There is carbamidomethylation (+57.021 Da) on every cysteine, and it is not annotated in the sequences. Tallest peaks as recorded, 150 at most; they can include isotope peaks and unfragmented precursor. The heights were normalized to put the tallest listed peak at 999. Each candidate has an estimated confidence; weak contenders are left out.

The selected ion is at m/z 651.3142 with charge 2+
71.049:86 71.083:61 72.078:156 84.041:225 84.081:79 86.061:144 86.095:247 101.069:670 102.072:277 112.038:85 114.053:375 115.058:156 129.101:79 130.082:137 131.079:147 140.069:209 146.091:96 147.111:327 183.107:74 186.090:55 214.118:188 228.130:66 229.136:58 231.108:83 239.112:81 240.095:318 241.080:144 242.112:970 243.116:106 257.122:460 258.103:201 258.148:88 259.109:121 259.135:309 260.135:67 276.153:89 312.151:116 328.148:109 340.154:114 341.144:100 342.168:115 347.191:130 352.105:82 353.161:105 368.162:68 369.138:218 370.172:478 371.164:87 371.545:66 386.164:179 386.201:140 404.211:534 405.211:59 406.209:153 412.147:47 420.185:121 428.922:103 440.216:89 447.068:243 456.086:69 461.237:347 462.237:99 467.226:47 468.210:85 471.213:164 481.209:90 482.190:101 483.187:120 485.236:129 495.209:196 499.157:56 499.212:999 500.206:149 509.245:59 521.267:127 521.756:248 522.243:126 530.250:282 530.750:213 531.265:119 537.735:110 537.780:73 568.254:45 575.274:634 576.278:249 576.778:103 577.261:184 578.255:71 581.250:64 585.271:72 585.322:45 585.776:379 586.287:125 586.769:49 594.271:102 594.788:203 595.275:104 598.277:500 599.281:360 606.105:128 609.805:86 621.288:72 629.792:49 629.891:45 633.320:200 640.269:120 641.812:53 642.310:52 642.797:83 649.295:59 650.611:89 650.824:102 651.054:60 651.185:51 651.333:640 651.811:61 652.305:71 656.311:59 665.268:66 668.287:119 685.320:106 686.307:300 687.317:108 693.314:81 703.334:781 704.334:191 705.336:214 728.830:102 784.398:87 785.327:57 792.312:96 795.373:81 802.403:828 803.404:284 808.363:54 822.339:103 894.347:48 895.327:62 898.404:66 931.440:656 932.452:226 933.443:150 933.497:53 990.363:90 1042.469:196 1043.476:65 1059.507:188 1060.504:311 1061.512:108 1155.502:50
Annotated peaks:
mz,ion
147.111,y(1) +K
276.153,y(2) +E
347.191,y(3) +A
404.211,y(4) +G
461.237,y(5) +G
575.274,y(6) +N
703.334,y(7) +Q
802.403,y(8) +V
931.440,y(9) +E
1059.507,y(10) +Q
530.250,y(10)(2+)
371.164,b(3) +[Carbamyl]-AQQ
500.206,b(4) +E
898.404,b(8)
1155.502,b(11) +GAE
129.101,y(1)-H2O
386.201,y(4)-H2O
685.320,y(7)-H2O
686.307,y(7)-NH3
784.398,y(8)-H2O
1042.469,y(10)-NH3
585.271,y(11)-H2O(2+)
585.776,y(11)-NH3(2+)
482.190,b(4)-H2O
483.187,b(4)-NH3
642.797,parent-NH3(2+)
386.164,int(QQE)
471.213,int(EVQN)
72.078,immonium V
84.081,immonium K-NH3
101.069,immonium Q
405.211,y(4) 13C
462.237,y(5) 13C
530.750,y(10)(2+) 13C
576.278,y(6) 13C
704.334,y(7) 13C
803.404,y(8) 13C
1043.476,y(10)-NH3 13C
Proposed sequence: [Carbamyl]-AQQEVQNGGAEK - 85%
PTMs: carbamylation on the N-terminus | Molecular formula: C51H84N18O22 | Share of listed intensity explained: 36% | Bonds covered: 10 of 11 | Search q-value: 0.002 | Source protein: VOC domain-containing protein (L484_015849, W9RDZ4) | Location: 2-13 | Measured neutral mass: 1300.614 Da

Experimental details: The sample was sourced from Morus alba. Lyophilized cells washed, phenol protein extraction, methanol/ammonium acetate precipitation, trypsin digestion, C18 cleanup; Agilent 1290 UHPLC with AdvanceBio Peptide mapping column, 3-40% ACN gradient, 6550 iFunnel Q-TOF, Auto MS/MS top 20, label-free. The sample: material: suspension culture cells; extract: total protein, phenol extraction, tryptic digest. The protease here was trypsin. Mass spectrometer: 6550 iFunnel Q-TOF LC/MS. Fragmentation method: CID.